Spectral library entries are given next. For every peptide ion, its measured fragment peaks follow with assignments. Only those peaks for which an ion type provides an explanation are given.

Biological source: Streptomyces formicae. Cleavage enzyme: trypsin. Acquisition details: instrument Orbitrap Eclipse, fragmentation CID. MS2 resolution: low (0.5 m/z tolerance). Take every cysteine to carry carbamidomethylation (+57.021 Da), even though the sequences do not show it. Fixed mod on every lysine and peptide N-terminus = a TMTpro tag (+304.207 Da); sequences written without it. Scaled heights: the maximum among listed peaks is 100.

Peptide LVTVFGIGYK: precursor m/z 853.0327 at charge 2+
BEGIN PEAKS
418.3 [57] "b1"
451.4 [38] "y1"
517.4 [39] "b2"
618.4 [34] "b3"
671.4 [74] "y3"
699.4 [28] "b4-H2O"
717.5 [48] "b4"
841.5 [73] "y5"
844.0 [53] "parent-H2O²⁺"
921.6 [34] "b6"
988.6 [80] "y6"
1034.7 [56] "b7"
1091.7 [33] "b8"
1188.7 [52] "y8"
1287.7 [100] "y9"
END PEAKS
Probability: 99%

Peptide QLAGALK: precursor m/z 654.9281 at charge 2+
BEGIN PEAKS
433.3 [47] "b1"
439.3 [17] "y6²⁺"
451.3 [100] "y1"
546.3 [42] "b2"
564.4 [29] "y2"
617.4 [50] "b3"
645.8 [19] "parent-H2O²⁺"
692.4 [60] "y4"
745.5 [32] "b5"
763.5 [44] "y5"
858.6 [36] "b6"
876.6 [46] "y6"
END PEAKS
Probability: 99%